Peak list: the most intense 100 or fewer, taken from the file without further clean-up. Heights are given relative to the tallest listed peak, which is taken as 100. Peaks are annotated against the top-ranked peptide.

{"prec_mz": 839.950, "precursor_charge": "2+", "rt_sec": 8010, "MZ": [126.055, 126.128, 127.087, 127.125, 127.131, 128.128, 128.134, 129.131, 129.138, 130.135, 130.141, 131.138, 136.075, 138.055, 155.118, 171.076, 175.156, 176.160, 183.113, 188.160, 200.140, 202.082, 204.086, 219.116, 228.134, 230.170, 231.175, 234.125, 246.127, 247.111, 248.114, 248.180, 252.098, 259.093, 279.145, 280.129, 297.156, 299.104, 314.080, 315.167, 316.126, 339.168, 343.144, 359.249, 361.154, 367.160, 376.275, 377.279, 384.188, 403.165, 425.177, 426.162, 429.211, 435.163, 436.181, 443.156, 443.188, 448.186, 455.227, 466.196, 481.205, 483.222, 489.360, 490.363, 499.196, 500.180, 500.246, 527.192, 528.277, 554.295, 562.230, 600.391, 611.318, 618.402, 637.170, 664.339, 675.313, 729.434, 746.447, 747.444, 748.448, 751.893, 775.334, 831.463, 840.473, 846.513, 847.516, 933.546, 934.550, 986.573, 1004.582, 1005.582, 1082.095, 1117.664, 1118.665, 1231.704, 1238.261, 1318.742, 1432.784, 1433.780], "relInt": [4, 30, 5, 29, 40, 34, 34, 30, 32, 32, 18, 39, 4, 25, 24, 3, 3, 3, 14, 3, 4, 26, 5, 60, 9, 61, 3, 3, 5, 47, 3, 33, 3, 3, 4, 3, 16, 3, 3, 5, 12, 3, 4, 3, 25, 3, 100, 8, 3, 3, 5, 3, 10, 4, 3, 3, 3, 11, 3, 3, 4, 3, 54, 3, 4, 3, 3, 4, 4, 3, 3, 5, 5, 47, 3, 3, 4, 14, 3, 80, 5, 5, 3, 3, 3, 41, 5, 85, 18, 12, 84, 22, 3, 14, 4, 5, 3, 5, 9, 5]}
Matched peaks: [(376.275, "y(1) +K[TMT6plex]"), (489.360, "y(2) +L"), (618.402, "y(3) +E"), (747.444, "y(4) +E"), (846.513, "y(5) +V"), (933.546, "y(6) +S"), (1004.582, "y(7) +A"), (1117.664, "y(8) +L"), (1231.704, "y(9) +N"), (1318.742, "y(10) +S"), (1432.784, "y(11) +N"), (247.111, "b(2) +M[Oxidation]V"), (361.154, "b(3) +N"), (448.186, "b(4) +S"), (562.230, "b(5) +N"), (675.313, "b(6) +L"), (359.249, "y(1)-NH3"), (600.391, "y(3)-H2O"), (729.434, "y(4)-H2O"), (986.573, "y(7)-H2O"), (183.113, "b(2)-CH4SO"), (297.156, "b(3)-CH4SO"), (343.144, "b(3)-H2O"), (384.188, "b(4)-CH4SO"), (611.318, "b(6)-CH4SO"), (219.116, "a(2)"), (200.140, "int. NL-CO"), (202.082, "int. NS"), (228.134, "int. NL"), (259.093, "int. EE"), (315.167, "int. SNL"), (316.126, "int. NSN"), (429.211, "int. NSNL"), (230.170, "cleaved tag"), (126.128, "reporter"), (127.125, "reporter"), (127.131, "reporter"), (128.128, "reporter"), (128.134, "reporter"), (129.131, "reporter"), (129.138, "reporter"), (130.135, "reporter"), (130.141, "reporter"), (131.138, "reporter"), (231.175, "cleaved tag 13C"), (248.114, "b(2) 13C"), (377.279, "y(1) 13C"), (490.363, "y(2) 13C"), (748.448, "y(4) 13C"), (847.516, "y(5) 13C"), (934.550, "y(6) 13C"), (1005.582, "y(7) 13C"), (1118.665, "y(8) 13C"), (1433.780, "y(11) 13C")]
Proposed peptide: M[Oxidation]VNSNLASVEELK[TMT6plex]
Confidence: near certain, 99%
Alternatives: none in contention
PTMs: oxidation on M1 and a TMT 6/10/11-plex tag on K13
Theoretical neutral mass: 1677.8810 Da
Share of listed intensity explained: 85%
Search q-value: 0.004
Residues the ladder does not order: M1-V2

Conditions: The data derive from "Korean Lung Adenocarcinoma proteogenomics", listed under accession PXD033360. The sample originates from Homo sapiens. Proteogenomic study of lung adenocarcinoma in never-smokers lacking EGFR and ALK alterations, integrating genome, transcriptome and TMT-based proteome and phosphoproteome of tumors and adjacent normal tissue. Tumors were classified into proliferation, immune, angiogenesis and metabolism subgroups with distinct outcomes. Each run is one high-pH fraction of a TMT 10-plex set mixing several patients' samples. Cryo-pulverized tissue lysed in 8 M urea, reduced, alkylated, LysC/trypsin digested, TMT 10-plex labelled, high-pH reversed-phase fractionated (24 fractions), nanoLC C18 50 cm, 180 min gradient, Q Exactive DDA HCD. The sample: material: lung tissue; clinical group: never-smoker lung adenocarcinoma without EGFR or ALK alteration; extract: tryptic peptides, high-pH reversed-phase fraction, global proteome; fraction: 1. The sample was digested using trypsin. How were the spectra acquired? On Q Exactive, using HCD.